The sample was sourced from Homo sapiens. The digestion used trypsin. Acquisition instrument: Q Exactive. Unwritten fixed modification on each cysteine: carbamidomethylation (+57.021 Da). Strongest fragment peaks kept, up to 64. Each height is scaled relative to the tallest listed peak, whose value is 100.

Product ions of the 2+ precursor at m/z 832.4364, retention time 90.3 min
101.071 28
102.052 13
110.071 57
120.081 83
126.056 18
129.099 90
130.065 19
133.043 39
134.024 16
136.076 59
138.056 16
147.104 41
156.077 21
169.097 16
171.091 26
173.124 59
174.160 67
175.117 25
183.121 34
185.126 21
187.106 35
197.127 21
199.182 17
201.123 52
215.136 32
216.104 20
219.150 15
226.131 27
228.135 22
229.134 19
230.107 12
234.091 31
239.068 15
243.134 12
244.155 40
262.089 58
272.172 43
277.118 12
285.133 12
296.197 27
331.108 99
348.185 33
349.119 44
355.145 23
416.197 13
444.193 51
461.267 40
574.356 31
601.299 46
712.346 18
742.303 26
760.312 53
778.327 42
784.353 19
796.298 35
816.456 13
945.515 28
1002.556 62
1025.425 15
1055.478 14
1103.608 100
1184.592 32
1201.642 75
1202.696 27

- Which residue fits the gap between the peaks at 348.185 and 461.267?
  The match is leucine or isoleucine (L/I): gap 113.082, residue mass 113.084.

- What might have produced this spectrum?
  CTSIVTGGSNIILGSGK
Confidence: very strong, 99%

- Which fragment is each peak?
  133.043 (a1), 187.106 (y2-17), 234.091 (a2), 262.089 (b2), 331.108 (b3-18), 348.185 (y4), 349.119 (b3), 444.193 (b4-18), 461.267 (y5), 574.356 (y6), 1002.556 (y11), 1103.608 (y12), 1202.696 (y13)

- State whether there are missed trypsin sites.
  Zero.